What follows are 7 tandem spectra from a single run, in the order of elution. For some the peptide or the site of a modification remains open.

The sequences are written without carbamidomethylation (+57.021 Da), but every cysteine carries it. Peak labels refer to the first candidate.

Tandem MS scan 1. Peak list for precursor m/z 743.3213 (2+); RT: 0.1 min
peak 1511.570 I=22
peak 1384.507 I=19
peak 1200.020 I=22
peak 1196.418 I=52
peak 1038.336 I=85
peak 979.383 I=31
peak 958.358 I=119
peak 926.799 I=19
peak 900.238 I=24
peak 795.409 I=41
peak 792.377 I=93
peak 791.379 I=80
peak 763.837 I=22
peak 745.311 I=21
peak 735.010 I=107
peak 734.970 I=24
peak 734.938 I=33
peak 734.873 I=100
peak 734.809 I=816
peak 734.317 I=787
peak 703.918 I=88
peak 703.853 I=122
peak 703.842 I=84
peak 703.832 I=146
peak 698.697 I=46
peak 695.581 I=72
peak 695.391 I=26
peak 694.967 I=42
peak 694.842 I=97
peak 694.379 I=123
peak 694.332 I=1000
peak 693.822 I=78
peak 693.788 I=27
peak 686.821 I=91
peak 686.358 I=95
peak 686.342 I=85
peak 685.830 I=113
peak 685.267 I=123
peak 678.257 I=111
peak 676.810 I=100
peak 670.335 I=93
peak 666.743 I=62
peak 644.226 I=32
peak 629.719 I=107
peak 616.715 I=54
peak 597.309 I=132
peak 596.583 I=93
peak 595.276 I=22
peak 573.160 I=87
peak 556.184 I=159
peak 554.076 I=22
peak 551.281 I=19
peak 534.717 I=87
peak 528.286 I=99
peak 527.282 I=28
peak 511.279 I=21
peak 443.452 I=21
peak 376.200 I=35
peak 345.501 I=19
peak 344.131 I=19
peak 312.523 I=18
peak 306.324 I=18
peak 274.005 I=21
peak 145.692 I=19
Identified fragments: 528.286 (b4) | 597.309 (b5-H2O) | 686.358 (b6) | 694.332 (precursor-H3PO4++) | 734.317 (precursor-H2O++) | 734.809 (precursor-NH3++) | 958.358 (y8)
Match: QRKDSAS[Phospho]EEEAR (confidence 0.35) or QRKDS[Phospho]ASEEEAR (confidence 0.25)
Too few site-determining ions to place the modification firmly.

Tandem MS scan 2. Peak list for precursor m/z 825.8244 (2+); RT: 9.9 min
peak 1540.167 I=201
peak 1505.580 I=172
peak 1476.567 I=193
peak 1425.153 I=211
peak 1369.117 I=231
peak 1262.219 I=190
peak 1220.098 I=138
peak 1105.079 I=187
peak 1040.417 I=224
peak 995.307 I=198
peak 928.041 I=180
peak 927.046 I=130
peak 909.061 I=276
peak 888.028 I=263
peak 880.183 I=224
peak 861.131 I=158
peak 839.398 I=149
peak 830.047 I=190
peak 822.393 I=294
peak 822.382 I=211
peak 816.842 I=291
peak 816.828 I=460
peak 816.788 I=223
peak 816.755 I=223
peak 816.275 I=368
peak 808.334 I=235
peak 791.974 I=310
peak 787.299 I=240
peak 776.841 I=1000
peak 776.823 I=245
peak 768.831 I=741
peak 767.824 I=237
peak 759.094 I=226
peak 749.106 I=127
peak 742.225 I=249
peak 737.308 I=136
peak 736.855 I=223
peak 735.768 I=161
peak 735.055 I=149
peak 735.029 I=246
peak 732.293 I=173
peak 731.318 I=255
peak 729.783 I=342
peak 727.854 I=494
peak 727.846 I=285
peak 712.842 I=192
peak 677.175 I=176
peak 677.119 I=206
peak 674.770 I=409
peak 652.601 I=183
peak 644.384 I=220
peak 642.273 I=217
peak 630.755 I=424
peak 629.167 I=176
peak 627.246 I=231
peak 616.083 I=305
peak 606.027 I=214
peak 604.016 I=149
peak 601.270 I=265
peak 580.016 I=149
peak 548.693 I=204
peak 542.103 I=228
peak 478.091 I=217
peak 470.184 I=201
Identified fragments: 470.184 (b5-H2O) | 630.755 (y11++) | 729.783 (y13-H2O++) | 776.841 (precursor-H3PO4++) | 816.828 (precursor-H2O++) | 822.382 (y7) | 1476.567 (y13)
Match: SSESPSSS[Phospho]PSS[Phospho]PARK (confidence 0.15) or SSESPSSS[Phospho]PS[Phospho]SPARK (confidence 0.10) or SSESPS[Phospho]SSPSS[Phospho]PARK (confidence 0.10) or SSESPSS[Phospho]SPSS[Phospho]PARK (confidence 0.10)
Too few site-determining ions to place the modification firmly.

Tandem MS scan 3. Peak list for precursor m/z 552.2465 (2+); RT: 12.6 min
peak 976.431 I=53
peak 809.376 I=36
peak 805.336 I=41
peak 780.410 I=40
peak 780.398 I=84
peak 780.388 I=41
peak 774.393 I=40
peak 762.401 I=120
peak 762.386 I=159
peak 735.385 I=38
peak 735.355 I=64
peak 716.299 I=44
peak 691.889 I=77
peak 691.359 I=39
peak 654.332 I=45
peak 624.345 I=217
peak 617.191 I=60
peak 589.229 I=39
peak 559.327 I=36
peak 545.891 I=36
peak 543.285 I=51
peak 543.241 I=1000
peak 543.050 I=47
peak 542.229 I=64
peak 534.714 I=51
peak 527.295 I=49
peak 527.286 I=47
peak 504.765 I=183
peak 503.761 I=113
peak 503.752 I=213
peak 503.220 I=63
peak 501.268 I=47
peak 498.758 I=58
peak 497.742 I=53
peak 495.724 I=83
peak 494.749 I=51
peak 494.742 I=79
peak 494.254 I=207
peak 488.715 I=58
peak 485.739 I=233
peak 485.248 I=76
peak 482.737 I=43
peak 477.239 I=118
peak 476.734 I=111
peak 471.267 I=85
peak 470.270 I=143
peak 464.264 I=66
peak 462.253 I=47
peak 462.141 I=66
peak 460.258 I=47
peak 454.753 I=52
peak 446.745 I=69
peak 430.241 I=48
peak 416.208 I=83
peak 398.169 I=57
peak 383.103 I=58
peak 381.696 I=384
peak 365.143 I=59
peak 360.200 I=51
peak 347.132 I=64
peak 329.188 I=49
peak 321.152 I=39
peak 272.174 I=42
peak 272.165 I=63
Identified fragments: 272.174 (y2) | 462.141 (b4-H2O) | 470.270 (y4) | 527.295 (y5) | 543.241 (precursor-H2O++) | 617.191 (b6-NH3) | 624.345 (y6) | 780.398 (y8-H3PO4)
Match: QPSS[Phospho]PGPTPR (confidence 0.80) or QPS[Phospho]SPGPTPR (confidence 0.20)
Too few site-determining ions to place the modification firmly.

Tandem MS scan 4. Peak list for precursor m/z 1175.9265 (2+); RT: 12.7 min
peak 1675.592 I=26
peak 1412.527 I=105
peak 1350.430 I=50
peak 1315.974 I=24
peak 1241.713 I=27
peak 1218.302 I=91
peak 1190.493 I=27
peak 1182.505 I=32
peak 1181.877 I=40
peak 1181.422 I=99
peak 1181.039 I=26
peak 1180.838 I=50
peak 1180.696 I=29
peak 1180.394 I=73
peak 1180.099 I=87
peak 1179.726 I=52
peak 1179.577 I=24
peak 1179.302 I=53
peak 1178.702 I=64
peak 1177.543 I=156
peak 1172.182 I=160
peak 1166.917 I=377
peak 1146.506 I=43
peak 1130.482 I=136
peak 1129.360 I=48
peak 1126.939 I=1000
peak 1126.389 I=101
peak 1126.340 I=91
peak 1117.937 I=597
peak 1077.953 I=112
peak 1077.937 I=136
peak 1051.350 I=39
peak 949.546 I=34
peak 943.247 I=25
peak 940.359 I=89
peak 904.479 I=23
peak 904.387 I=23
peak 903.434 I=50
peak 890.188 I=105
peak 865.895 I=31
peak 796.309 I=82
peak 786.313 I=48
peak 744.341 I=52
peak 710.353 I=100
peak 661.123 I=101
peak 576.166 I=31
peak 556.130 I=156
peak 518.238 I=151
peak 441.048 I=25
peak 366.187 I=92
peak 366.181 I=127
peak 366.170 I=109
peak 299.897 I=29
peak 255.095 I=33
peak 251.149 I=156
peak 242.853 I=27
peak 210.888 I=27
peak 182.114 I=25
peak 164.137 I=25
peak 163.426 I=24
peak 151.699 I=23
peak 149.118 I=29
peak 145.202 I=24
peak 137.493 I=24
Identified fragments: 251.149 (b2) | 366.181 (b3) | 786.313 (y8) | 796.309 (b7) | 903.434 (y10-H3PO4) | 940.359 (b9) | 1051.350 (b20-H2O++) | 1126.939 (precursor-H3PO4++) | 1146.506 (y12-H3PO4) | 1166.917 (precursor-H2O++) | 1350.430 (b12)
Match: HLDGEEDGSS[Phospho]DQSQAS[Phospho]GTTGGR (confidence 0.35) or HLDGEEDGSS[Phospho]DQSQASGTT[Phospho]GGR (confidence 0.25) or HLDGEEDGSS[Phospho]DQSQASGT[Phospho]TGGR (confidence 0.25)
Too few site-determining ions to place the modification firmly.

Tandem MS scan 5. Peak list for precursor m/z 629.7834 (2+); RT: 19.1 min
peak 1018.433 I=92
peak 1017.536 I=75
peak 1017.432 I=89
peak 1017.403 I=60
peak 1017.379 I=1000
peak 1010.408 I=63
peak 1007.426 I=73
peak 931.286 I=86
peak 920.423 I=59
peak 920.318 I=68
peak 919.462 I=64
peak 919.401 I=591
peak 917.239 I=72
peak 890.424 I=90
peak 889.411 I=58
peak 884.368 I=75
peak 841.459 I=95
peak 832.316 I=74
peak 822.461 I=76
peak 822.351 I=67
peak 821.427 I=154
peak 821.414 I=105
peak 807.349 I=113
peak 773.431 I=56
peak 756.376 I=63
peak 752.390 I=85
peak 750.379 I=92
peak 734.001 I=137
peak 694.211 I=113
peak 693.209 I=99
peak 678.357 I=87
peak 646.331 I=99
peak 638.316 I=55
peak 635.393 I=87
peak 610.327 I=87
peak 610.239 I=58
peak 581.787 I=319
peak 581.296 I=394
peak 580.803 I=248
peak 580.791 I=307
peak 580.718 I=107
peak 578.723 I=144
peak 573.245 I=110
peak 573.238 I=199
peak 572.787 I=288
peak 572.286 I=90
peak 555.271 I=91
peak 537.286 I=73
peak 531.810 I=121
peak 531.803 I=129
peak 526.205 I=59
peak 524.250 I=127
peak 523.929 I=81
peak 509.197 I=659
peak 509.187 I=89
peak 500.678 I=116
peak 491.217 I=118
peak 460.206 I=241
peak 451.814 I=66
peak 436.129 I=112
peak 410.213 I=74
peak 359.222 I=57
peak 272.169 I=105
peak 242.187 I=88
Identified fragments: 242.187 (b2) | 272.169 (y2) | 460.206 (y8-H3PO4++) | 500.678 (y8-NH3++) | 509.197 (y8++) | 524.250 (y9-H3PO4++) | 526.205 (y4) | 573.238 (y9++) | 580.791 (precursor-H3PO4++) | 581.296 (precursor-H3PO4++ isotope) | 635.393 (b6-H3PO4) | 693.209 (y5) | 822.351 (y7-H3PO4) | 889.411 (b8-H3PO4) | 919.401 (y8-H3PO4) | 920.318 (y7) | 1017.379 (y8)
Match: IKPNLS[Phospho]SS[Phospho]PR (confidence 0.75) or IKPNLSS[Phospho]S[Phospho]PR (confidence 0.10) or IKPNLS[Phospho]S[Phospho]SPR (confidence 0.10)
Too few site-determining ions to place the modification firmly.

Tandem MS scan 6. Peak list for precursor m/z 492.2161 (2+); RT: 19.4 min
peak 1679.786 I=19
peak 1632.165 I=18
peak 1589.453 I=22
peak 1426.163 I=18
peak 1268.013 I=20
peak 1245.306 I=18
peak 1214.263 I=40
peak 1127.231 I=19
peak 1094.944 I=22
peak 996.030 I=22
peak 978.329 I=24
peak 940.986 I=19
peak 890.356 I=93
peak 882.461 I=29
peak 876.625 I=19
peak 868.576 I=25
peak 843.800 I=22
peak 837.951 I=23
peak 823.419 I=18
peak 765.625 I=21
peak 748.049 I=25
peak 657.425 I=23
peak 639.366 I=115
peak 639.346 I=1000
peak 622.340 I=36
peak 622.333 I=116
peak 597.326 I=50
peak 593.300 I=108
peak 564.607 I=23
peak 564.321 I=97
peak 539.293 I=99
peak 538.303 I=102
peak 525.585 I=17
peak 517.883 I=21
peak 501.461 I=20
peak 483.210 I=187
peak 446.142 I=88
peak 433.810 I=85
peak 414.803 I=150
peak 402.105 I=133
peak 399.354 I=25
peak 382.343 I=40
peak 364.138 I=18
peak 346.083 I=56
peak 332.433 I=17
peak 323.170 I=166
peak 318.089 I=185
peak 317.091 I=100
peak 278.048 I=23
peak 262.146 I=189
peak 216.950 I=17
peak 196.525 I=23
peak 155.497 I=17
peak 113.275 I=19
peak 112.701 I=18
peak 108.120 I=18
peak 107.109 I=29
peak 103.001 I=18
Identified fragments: 262.146 (y2) | 317.091 (a2) | 483.210 (precursor-H2O++) | 538.303 (y4) | 639.346 (y5)
Match: TY[Phospho]TYISR (confidence 0.65) or T[Phospho]YTYISR (confidence 0.10)
Too few site-determining ions to place the modification firmly.

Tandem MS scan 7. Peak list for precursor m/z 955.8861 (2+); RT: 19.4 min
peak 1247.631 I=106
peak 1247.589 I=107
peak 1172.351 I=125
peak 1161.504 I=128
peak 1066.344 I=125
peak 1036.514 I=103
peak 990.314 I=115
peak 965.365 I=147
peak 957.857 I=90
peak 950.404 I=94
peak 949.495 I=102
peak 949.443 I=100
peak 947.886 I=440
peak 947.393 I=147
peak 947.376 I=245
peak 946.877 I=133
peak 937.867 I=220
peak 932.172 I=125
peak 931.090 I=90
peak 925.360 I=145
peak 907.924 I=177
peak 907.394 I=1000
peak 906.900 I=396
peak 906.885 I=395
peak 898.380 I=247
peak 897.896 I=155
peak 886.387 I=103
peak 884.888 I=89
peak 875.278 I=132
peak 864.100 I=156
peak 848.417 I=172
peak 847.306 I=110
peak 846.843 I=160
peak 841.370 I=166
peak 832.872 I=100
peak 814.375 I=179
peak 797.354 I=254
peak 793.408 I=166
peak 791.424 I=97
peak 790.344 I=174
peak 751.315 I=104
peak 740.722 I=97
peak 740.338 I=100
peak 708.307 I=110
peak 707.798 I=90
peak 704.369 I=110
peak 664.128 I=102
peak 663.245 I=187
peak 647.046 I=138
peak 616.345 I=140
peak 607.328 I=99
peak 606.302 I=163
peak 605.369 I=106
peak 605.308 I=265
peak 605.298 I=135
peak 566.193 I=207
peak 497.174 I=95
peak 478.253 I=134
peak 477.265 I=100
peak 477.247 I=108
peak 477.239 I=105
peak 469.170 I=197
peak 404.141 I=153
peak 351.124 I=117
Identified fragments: 477.239 (y4) | 497.174 (b4) | 566.193 (b5-H3PO4) | 605.298 (y5) | 663.245 (b6-H3PO4) | 704.369 (y6) | 707.798 (y13++) | 740.338 (y14-H3PO4++) | 841.370 (y16-H3PO4++) | 846.843 (y15++) | 848.417 (y8) | 875.278 (b7) | 906.900 (precursor-H3PO4++) | 946.877 (precursor-H2O++) | 947.376 (precursor-NH3++) | 947.886 (precursor-NH3++ isotope) | 965.365 (b9-H3PO4) | 1036.514 (y10) | 1247.589 (y12)
Match: MSDYS[Phospho]PNSTGSVQNTSR (confidence 0.98)

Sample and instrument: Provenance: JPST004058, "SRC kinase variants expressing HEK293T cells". Biological source: Homo sapiens. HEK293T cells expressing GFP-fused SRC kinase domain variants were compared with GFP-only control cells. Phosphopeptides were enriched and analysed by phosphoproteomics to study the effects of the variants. Recorded for this sample: strain: HEK293T; material: cell lysate; extract: TiO2 phosphopeptide enrichment. The digest was prepared with trypsin.